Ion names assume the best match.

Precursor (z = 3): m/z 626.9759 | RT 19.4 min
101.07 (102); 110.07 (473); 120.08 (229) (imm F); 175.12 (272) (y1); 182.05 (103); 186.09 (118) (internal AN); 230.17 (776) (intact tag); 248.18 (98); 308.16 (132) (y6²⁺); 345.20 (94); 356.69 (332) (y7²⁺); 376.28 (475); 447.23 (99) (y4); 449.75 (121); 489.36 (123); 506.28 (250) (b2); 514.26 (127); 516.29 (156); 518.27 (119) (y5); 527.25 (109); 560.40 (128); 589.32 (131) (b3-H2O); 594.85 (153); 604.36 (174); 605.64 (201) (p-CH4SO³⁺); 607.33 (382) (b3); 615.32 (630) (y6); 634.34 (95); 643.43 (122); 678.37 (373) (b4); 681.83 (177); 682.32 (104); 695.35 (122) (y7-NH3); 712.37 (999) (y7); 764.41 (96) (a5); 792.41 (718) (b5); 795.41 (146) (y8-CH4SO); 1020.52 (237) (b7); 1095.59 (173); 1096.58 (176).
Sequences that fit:
* (+229.16)-FETANLDM(+15.99)PPANASR [confident, 99%]
Formula: C77[13C]4H128N21[15N]O27S
Backbone bonds with an ion: 10 of 14
Order taken from the database: F1-E2, L6-D7, N12-S14

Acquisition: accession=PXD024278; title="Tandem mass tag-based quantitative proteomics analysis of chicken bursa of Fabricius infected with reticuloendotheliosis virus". The sample originates from Gallus gallus. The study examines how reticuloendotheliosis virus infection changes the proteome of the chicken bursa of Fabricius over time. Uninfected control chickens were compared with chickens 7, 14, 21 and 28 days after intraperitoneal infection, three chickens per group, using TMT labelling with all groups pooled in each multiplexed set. Sample details: strain: specific-pathogen-free chicken; material: bursa of Fabricius; fraction: 8. The proteins underwent trypsin digestion. Note that the data were acquired on Q Exactive Plus with HCD fragmentation.